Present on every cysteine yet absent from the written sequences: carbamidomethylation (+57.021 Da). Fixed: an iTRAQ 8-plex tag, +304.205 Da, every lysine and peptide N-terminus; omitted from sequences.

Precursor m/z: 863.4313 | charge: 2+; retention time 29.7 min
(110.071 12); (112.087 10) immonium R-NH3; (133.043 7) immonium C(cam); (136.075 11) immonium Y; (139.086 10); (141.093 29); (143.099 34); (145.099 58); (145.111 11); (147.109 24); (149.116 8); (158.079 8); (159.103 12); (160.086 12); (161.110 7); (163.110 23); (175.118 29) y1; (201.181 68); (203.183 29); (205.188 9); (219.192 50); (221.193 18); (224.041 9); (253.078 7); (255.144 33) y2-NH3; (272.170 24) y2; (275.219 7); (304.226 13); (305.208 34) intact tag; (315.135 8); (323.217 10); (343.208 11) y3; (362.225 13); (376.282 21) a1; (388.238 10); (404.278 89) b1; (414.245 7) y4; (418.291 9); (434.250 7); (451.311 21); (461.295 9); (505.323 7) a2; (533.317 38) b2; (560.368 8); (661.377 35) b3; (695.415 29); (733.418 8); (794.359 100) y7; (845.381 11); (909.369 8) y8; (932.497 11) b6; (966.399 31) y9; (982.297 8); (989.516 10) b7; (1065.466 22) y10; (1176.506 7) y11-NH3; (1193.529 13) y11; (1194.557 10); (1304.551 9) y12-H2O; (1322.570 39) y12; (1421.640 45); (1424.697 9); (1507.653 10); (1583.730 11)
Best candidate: VEQVGDGYCAAPR
Confidence: 0.99
Theoretical neutral mass: 1724.8459 Da
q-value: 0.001
Protein: Uncharacterized protein (C7M84_024702, A0A423U093)
Protein's organism: Penaeus vannamei
Stretches of unproven order: Y8-C9

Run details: The specimen is from Penaeus vannamei. Shrimp (Penaeus vannamei) were injected with dsRNA against interferon regulatory factor (PvIRF) or control EGFP dsRNA, then infected with white spot syndrome virus 12 h later. Hepatopancreas was collected 12 h after infection, pooled into three subgroups per group, and profiled by iTRAQ quantitative proteomics. The sample: material: hepatopancreas; treatment: white spot syndrome virus infection; time: 12 h post infection. Proteins were digested with trypsin. Measurements were performed with Q Exactive HF as the instrument.